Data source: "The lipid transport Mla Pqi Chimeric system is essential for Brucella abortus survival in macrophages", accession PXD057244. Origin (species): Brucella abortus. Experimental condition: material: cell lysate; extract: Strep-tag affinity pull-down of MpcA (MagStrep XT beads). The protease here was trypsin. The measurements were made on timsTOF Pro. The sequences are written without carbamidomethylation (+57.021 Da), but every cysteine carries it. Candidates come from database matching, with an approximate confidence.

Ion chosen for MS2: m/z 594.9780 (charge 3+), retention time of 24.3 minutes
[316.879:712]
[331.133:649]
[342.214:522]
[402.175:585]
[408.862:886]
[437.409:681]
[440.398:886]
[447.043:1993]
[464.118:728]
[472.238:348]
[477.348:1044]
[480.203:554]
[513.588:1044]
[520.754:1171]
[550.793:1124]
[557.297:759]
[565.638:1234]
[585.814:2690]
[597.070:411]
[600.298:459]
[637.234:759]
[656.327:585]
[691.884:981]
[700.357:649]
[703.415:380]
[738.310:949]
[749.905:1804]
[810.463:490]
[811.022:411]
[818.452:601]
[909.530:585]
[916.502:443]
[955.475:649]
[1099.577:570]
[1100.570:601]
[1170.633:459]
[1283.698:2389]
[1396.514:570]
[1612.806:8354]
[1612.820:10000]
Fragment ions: y10 = 1099.577, y11 +A = 1170.633, y11^2 = 585.814, y12 +I = 1283.698, y13^2 +V = 691.884, y15 +DD = 1612.820, y5-NH3 = 557.297, internal-DKVE = 472.238
Best candidate: AVDDVIAANPDKVEQAK
P(correct): 0.90
PTMs: none; Precursor error: -2.1 ppm; From protein: Aspartyl/glutamyl-tRNA(Asn/Gln) amidotransferase subunit B (gatB, Q57DK8); Organism: Brucella abortus; Measured neutral mass: 1781.912 Da; Order taken from the database: A1-V2, A8-K17